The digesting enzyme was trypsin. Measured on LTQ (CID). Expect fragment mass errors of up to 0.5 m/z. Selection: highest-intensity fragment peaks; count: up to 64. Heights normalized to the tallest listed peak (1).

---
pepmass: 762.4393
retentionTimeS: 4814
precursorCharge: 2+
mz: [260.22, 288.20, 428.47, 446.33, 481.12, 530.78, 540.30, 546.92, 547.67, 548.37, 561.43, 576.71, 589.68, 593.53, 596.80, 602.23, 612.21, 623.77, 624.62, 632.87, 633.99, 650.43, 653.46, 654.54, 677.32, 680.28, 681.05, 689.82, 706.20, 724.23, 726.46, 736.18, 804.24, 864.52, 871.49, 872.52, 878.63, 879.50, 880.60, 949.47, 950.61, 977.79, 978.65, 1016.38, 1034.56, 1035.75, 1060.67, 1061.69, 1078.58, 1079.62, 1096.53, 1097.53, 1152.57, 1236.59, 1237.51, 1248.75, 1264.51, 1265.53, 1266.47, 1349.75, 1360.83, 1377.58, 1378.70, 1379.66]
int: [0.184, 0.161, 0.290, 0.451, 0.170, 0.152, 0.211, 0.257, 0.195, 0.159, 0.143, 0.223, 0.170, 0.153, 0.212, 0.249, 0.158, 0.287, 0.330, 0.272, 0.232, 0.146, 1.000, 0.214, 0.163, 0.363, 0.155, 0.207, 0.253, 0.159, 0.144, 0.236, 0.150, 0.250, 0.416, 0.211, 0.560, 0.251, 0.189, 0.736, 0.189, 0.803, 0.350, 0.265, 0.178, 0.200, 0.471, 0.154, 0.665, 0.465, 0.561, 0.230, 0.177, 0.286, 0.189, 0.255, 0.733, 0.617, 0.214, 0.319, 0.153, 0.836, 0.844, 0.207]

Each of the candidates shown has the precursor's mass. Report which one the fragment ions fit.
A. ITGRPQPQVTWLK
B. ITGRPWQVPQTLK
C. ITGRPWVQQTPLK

A
Count of matched b and y ions: 16 for A, 10 for B and 9 for C.

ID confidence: 0.99
Labelled peaks:
  260.22 y2+
  446.33 y3+
  653.46 b6+
  654.54 b6+ isotope
  706.20 y12++
  871.49 y7+
  872.52 y7+ isotope
  878.63 b8+
  879.50 b8+ isotope
  977.79 b9+
  978.65 b9+ isotope
  1060.67 b10-H2O+
  1061.69 b10-H2O+ isotope
  1078.58 b10+
  1079.62 b10+ isotope
  1096.53 y9+
  1097.53 y9+ isotope
  1264.51 b11+
  1265.53 b11+ isotope
  1360.83 b12-NH3+
  1377.58 b12+
  1378.70 b12+ isotope